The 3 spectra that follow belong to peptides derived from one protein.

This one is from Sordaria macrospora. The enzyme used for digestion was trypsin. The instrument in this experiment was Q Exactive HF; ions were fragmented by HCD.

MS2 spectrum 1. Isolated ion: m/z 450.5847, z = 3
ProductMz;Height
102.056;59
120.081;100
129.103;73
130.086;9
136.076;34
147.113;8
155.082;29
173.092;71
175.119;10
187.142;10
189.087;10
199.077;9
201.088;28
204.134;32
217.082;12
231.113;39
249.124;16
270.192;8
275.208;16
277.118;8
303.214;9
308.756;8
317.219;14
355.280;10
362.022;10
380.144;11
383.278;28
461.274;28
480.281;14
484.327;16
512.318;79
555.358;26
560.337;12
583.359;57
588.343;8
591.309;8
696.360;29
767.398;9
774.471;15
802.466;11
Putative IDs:
#1 RLIEAASEYLGK	0.99
Annotated peaks: {"102.056": "immonium E", "129.103": "y1-H2O", "130.086": "y1-NH3", "136.076": "immonium Y", "147.113": "y1", "204.134": "y2", "270.192": "b2", "317.219": "y3", "355.280": "a3", "380.144": "internal SEY", "383.278": "b3", "480.281": "y4", "484.327": "a4", "512.318": "b4", "555.358": "a5", "583.359": "b5", "591.309": "y5-H2O", "696.360": "y6", "767.398": "y7"}

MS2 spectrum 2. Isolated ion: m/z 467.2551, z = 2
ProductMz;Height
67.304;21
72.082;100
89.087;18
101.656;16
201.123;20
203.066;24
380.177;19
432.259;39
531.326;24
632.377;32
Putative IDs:
#1 SDVTVVASR	0.99
Annotated peaks: {"72.082": "immonium V", "201.123": "internal VT", "203.066": "b2", "432.259": "y4", "531.326": "y5", "632.377": "y6"}

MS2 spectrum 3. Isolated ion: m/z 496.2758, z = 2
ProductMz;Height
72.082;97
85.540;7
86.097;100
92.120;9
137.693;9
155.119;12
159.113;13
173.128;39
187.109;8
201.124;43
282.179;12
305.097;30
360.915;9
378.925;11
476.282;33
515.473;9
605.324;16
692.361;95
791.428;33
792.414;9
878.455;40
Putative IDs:
#1 LSVSEVTTR	0.99
Annotated peaks: {"72.082": "immonium V", "86.097": "immonium L/I", "159.113": "internal SV-CO", "173.128": "a2", "187.109": "internal SV", "201.124": "b2", "282.179": "b3-H2O", "476.282": "y4", "605.324": "y5", "692.361": "y6", "791.428": "y7", "878.455": "y8"}

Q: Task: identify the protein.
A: Ribosome-associated complex subunit SSZ1 (SMACR_01370, A0A8S8ZW18).

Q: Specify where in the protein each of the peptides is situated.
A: LSVSEVTTR (123-131), RLIEAASEYLGK (135-146), SDVTVVASR (215-223).

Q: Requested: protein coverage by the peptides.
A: The peptides cover 30 of the 571 residues, i.e. 5%.